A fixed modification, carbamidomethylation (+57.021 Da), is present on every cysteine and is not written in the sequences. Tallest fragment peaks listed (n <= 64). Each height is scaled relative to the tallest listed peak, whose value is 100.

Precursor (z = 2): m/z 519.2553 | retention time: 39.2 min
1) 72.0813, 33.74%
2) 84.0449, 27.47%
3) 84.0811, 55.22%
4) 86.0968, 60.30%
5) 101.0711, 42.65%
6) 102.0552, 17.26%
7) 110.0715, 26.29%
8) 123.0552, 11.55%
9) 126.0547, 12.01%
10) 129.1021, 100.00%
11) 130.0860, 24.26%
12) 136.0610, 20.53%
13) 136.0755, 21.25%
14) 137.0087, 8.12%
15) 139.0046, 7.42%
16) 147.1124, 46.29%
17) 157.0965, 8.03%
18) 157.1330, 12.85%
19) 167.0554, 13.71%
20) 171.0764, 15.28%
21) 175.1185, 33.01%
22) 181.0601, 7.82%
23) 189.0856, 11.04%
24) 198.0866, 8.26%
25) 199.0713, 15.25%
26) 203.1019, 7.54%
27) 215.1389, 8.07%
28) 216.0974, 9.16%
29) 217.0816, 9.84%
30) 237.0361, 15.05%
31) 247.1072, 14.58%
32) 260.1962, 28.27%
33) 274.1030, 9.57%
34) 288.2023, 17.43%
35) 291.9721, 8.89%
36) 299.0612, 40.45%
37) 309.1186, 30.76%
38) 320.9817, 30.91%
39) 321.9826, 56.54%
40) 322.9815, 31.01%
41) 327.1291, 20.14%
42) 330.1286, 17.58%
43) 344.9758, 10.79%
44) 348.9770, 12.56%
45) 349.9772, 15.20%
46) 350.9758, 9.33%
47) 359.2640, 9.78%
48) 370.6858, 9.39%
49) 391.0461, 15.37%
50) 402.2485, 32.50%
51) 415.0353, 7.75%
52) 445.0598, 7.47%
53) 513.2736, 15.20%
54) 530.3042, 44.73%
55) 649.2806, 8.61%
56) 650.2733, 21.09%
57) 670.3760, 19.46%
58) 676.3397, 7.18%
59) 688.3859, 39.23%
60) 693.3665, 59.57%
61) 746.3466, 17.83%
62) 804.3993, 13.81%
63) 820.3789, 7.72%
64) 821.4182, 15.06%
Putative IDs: {"ESQYQNLR": 0.99}
Modifications: none
Precursor error: +2.2 ppm
Bonds covered: 6 of 7
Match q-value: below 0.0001
Explained peaks: immonium E-H2O = 84.0449, immonium L/I = 86.0968, immonium Q = 101.0711, a1 = 102.0552, immonium Y = 136.0755, y1 = 175.1185, a2 = 189.0856, b2-H2O = 199.0713, b2 = 217.0816, y2 = 288.2023, b3-H2O = 327.1291, y3 = 402.2485, y4-NH3 = 513.2736, y4 = 530.3042, y5-NH3 = 676.3397, y5 = 693.3665, y6-NH3 = 804.3993, y6 = 821.4182

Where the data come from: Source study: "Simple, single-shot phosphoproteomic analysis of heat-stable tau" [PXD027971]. Species listed for the study: Macaca mulatta and Rattus norvegicus. Conditions of this sample: material: dorsolateral prefrontal cortex; time: 25.3 years of age; age group: aged; extract: heat-stable fraction, total lysate (unenriched). Protease used: trypsin. Mass spectrometer: Q Exactive.